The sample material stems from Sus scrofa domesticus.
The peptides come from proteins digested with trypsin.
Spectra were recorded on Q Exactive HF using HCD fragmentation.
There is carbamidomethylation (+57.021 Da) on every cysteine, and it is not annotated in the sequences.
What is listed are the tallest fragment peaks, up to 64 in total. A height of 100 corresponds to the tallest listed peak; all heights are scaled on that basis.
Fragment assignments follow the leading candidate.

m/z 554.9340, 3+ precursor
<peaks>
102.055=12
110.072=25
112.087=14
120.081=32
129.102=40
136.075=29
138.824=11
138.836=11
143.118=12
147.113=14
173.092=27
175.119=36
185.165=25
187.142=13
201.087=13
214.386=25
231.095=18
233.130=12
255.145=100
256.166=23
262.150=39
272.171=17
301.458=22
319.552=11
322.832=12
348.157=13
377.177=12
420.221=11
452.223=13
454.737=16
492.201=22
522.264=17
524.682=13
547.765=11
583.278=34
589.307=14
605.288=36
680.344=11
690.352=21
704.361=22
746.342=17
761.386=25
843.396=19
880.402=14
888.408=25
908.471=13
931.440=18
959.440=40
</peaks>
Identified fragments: 175.119 [y1], 262.150 [y2], 377.177 [y3], 492.201 [y4], 605.288 [y5], 704.361 [y6], 888.408 [b8], 959.440 [b9], 187.142 [a2], 931.440 [a9], 102.055 [imm E], 112.087 [imm R-NH3]
Proposed peptide: TLRSDEEGAVLDDSR (confidence 99%)
Modifications: none
Mass error: -3.3 ppm
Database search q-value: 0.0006
Order not shown by the fragments: T1-G8